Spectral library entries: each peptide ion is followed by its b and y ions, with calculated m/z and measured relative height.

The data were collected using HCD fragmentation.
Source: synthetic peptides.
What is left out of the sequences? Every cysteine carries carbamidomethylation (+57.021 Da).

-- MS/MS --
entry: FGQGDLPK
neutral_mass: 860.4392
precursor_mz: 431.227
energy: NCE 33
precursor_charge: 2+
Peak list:
ion 147.113: 62 "y1"
ion 205.097: 17 "b2"
ion 244.166: 100 "y2"
ion 329.182: 2 "y6^2"
ion 333.156: 2 "b3"
ion 357.250: 22 "y3"
ion 472.277: 3 "y4"
ion 529.298: 25 "y5"
ion 657.357: 11 "y6"
ion 714.378: 51 "y7"

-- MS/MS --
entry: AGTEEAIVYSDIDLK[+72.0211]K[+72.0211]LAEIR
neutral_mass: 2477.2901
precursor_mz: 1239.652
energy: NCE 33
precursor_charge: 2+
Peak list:
ion 175.119: 50 "y1"
ion 288.203: 34 "y2"
ion 417.246: 16 "y3"
ion 488.199: 14 "b5"
ion 488.283: 30 "y4"
ion 559.236: 45 "b6"
ion 601.367: 22 "y5"
ion 672.320: 18 "b7"
ion 801.483: 33 "y6"
ion 1001.599: 25 "y7"
ion 1114.683: 52 "y8"
ion 1229.710: 26 "y9"
ion 1342.794: 32 "y10"
ion 1457.821: 38 "y11"
ion 1544.853: 73 "y12"
ion 1707.916: 100 "y13"
ion 1806.985: 63 "y14"
ion 1920.069: 26 "y15"
ion 1991.106: 15 "y16"

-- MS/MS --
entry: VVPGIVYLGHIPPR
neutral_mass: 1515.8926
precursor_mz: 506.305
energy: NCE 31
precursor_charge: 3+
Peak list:
ion 175.119: 64 "y1"
ion 199.144: 15 "b2"
ion 272.172: 25 "y2"
ion 296.197: 2 "b3"
ion 310.187: 10 "y5^2"
ion 338.698: 1 "y6^2"
ion 369.224: 100 "y3"
ion 395.240: 7 "y7^2"
ion 476.772: 11 "y8^2"
ion 482.309: 9 "y4"
ion 518.303: 27 "b10^2"
ion 526.306: 7 "y9^2"
ion 582.848: 5 "y10^2"
ion 611.359: 24 "y11^2"
ion 619.367: 17 "y5"
ion 659.885: 28 "y12^2"
ion 676.389: 44 "y6"
ion 728.434: 5 "b7"
ion 789.473: 35 "y7"
ion 952.536: 32 "y8"
ion 1051.605: 3 "y9"
ion 1221.710: 2 "y11"

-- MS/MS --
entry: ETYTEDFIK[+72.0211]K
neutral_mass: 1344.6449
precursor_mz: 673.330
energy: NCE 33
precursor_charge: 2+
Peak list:
ion 147.113: 100 "y1"
ion 231.098: 35 "b2"
ion 347.229: 77 "y2"
ion 460.313: 22 "y3"
ion 607.381: 23 "y4"
ion 722.408: 38 "y5"
ion 851.451: 32 "y6"
ion 952.499: 47 "y7"
ion 1115.562: 15 "y8"

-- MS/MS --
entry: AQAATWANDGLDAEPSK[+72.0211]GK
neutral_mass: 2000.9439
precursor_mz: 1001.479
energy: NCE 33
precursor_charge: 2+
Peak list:
ion 147.113: 11 "y1"
ion 200.103: 29 "b2"
ion 204.134: 8 "y2"
ion 271.140: 30 "b3"
ion 404.250: 11 "y3"
ion 588.335: 100 "y5"
ion 788.415: 14 "y7"
ion 903.442: 13 "y8"
ion 1073.547: 11 "y10"
ion 1188.574: 10 "y11"
ion 1302.617: 12 "y12"
ion 1373.654: 18 "y13"

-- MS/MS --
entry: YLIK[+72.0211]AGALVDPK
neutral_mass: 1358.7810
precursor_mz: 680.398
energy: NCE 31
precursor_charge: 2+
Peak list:
ion 147.113: 27 "y1"
ion 244.166: 100 "y2"
ion 277.155: 61 "b2"
ion 359.193: 11 "y3"
ion 390.239: 14 "b3"
ion 458.261: 10 "y4"
ion 485.782: 3 "y9^2"
ion 542.324: 10 "y10^2"
ion 558.819: 2 "b10^2"
ion 571.345: 3 "y5"
ion 590.355: 6 "b4"
ion 598.866: 2 "y11^2"
ion 642.382: 5 "y6"
ion 661.392: 5 "b5"
ion 699.404: 32 "y7"
ion 718.413: 1 "b6"
ion 770.441: 50 "y8"
ion 789.451: 8 "b7"
ion 970.557: 26 "y9"
ion 1083.641: 15 "y10"

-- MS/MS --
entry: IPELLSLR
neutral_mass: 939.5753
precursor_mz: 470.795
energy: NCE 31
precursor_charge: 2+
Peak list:
ion 175.119: 7 "y1"
ion 211.144: 6 "b2"
ion 244.663: 1 "y4^2"
ion 288.203: 2 "y2"
ion 340.187: 12 "b3"
ion 375.235: 11 "y3"
ion 414.253: 100 "y7^2"
ion 453.271: 8 "b4"
ion 488.319: 16 "y4"
ion 566.355: 1 "b5"
ion 601.403: 38 "y5"
ion 653.387: 1 "b6"
ion 730.446: 37 "y6"
ion 827.499: 30 "y7"

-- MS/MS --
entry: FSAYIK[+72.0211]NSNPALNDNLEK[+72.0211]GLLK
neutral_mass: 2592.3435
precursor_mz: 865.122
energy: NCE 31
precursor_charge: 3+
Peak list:
ion 147.113: 55 "y1"
ion 235.108: 33 "b2"
ion 260.197: 100 "y2"
ion 306.145: 43 "b3"
ion 380.234: 4 "y6^2"
ion 391.708: 5 "b6^2"
ion 430.302: 88 "y4"
ion 436.776: 4 "y7^2"
ion 448.729: 6 "b7^2"
ion 469.208: 38 "b4"
ion 493.798: 1 "y8^2"
ion 549.267: 14 "b9^2"
ion 582.292: 19 "b5"
ion 597.793: 11 "b10^2"
ion 608.333: 5 "y10^2"
ion 630.419: 57 "y5"
ion 664.875: 6 "y11^2"
ion 748.920: 39 "y13^2"
ion 759.461: 88 "y6"
ion 782.408: 37 "b6"
ion 872.545: 27 "y7"
ion 896.451: 12 "b7"
ion 982.473: 2 "b17^2"
ion 986.588: 23 "y8"
ion 1097.526: 29 "b9"
ion 1101.615: 17 "y9"
ion 1144.610: 23 "y19^2"
ion 1167.584: 2 "b20^2"
ion 1215.658: 97 "y10"
ion 1265.616: 8 "b11"
ion 1328.742: 36 "y11"
ion 1399.779: 4 "y12"
ion 1492.743: 2 "b13"
ion 1697.907: 1 "y15"
ion 1963.940: 3 "b17"

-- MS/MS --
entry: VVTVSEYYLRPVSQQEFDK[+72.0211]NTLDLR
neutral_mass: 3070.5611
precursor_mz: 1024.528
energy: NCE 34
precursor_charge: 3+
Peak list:
ion 175.119: 20 "y1"
ion 199.144: 39 "b2"
ion 288.203: 100 "y2"
ion 300.192: 23 "b3"
ion 399.260: 3 "b4"
ion 403.230: 7 "y3"
ion 516.314: 4 "y4"
ion 597.312: 2 "y9^2"
ion 617.362: 7 "y5"
ion 731.405: 12 "y6"
ion 931.521: 38 "y7"
ion 1009.519: 19 "y16^2"
ion 1013.518: 3 "b17^2"
ion 1046.548: 14 "y8"
ion 1066.061: 16 "y17^2"
ion 1147.592: 24 "y18^2"
ion 1193.616: 16 "y9"
ion 1210.647: 14 "b10"
ion 1229.124: 37 "y19^2"
ion 1293.645: 22 "y20^2"
ion 1322.659: 13 "y10"
ion 1337.161: 73 "y21^2"
ion 1386.696: 16 "y22^2"
ion 1406.768: 3 "b12"
ion 1437.219: 37 "y23^2"
ion 1450.717: 4 "y11"
ion 1486.754: 2 "y24^2"
ion 1493.800: 2 "b13"
ion 1665.808: 4 "y13"
ion 1861.929: 8 "y15"

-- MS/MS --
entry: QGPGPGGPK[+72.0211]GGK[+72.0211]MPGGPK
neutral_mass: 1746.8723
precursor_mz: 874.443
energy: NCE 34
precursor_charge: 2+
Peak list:
ion 147.113: 3 "y1"
ion 186.087: 2 "b2"
ion 244.166: 18 "y2"
ion 283.140: 5 "b3"
ion 301.187: 15 "y3"
ion 340.162: 4 "b4"
ion 358.208: 9 "y4"
ion 455.261: 100 "y5"
ion 586.302: 18 "y6"
ion 599.318: 17 "y11^2"
ion 627.829: 4 "y12^2"
ion 656.340: 2 "y13^2"
ion 704.866: 33 "y14^2"
ion 733.377: 8 "y15^2"
ion 781.903: 38 "y16^2"
ion 786.418: 4 "y7"
ion 810.414: 9 "y17^2"
ion 843.439: 11 "y8"
ion 900.461: 42 "y9"
ion 962.469: 2 "b11"
ion 1100.577: 6 "y10"
ion 1197.630: 31 "y11"
ion 1254.651: 19 "y12"
ion 1311.673: 13 "y13"
ion 1408.725: 14 "y14"
ion 1465.747: 8 "y15"
ion 1562.800: 3 "y16"

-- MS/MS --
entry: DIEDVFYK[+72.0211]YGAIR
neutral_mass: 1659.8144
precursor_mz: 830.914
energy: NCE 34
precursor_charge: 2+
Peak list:
ion 175.119: 17 "y1"
ion 229.118: 41 "b2"
ion 288.203: 6 "y2"
ion 358.161: 13 "b3"
ion 359.240: 5 "y3"
ion 416.262: 21 "y4"
ion 471.756: 1 "y7^2"
ion 473.188: 26 "b4"
ion 572.256: 6 "b5"
ion 579.325: 31 "y5"
ion 719.325: 1 "b6"
ion 779.441: 35 "y6"
ion 942.504: 58 "y7"
ion 1089.573: 100 "y8"
ion 1188.641: 20 "y9"
ion 1303.668: 26 "y10"
ion 1432.711: 18 "y11"

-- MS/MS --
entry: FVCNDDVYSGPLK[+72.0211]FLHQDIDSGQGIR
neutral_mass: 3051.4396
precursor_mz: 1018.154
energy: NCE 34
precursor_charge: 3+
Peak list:
ion 175.119: 38 "y1"
ion 247.144: 25 "b2"
ion 288.203: 3 "y2"
ion 345.224: 9 "y3"
ion 530.305: 6 "y5"
ion 613.300: 11 "y11^2"
ion 617.337: 77 "y6"
ion 669.842: 4 "y12^2"
ion 732.363: 22 "y7"
ion 743.376: 7 "y13^2"
ion 843.434: 20 "y14^2"
ion 845.448: 34 "y8"
ion 948.502: 28 "y16^2"
ion 960.474: 37 "y9"
ion 977.013: 56 "y17^2"
ion 1020.529: 61 "y18^2"
ion 1088.533: 65 "y10"
ion 1102.061: 67 "y19^2"
ion 1151.595: 22 "y20^2"
ion 1209.108: 13 "y21^2"
ion 1225.592: 100 "y11"
ion 1266.622: 10 "y22^2"
ion 1323.643: 12 "y23^2"
ion 1338.676: 51 "y12"
ion 1485.745: 70 "y13"
ion 1685.861: 13 "y14"
ion 1895.997: 5 "y16"
ion 1953.019: 6 "y17"

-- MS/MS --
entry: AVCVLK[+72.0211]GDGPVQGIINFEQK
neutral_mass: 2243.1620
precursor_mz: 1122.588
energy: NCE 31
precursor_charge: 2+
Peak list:
ion 147.113: 31 "y1"
ion 171.113: 5 "b2"
ion 275.171: 31 "y2"
ion 404.214: 31 "y3"
ion 430.212: 57 "b4"
ion 551.282: 50 "y4"
ion 665.325: 85 "y5"
ion 751.386: 3 "y14^2"
ion 778.409: 100 "y6"
ion 800.433: 49 "b7"
ion 851.444: 18 "y15^2"
ion 891.493: 6 "y7"
ion 907.986: 7 "y16^2"
ion 948.515: 59 "y8"
ion 972.482: 19 "b9"
ion 1076.573: 35 "y9"
ion 1175.642: 5 "y10"
ion 1272.695: 48 "y11"
ion 1296.662: 5 "b12"
ion 1329.716: 59 "y12"
ion 1353.683: 8 "b13"
ion 1444.743: 29 "y13"
ion 1501.765: 63 "y14"
ion 1701.881: 32 "y15"
ion 1814.965: 5 "y16"
ion 1914.033: 11 "y17"

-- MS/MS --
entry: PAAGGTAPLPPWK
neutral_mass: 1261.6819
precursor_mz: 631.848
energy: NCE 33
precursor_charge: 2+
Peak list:
ion 147.113: 10 "y1"
ion 169.097: 42 "b2"
ion 240.134: 16 "b3"
ion 297.156: 5 "b4"
ion 333.192: 5 "y2"
ion 354.177: 3 "b5"
ion 369.221: 1 "y6^2"
ion 430.245: 14 "y3"
ion 455.225: 4 "b6"
ion 526.262: 6 "b7"
ion 527.298: 100 "y4"
ion 623.315: 3 "b8"
ion 640.382: 2 "y5"
ion 736.399: 11 "b9"
ion 737.434: 22 "y6"
ion 808.472: 10 "y7"
ion 833.452: 2 "b10"
ion 909.519: 5 "y8"
ion 966.541: 8 "y9"
ion 1023.562: 23 "y10"
ion 1094.599: 38 "y11"
ion 1165.636: 22 "y12"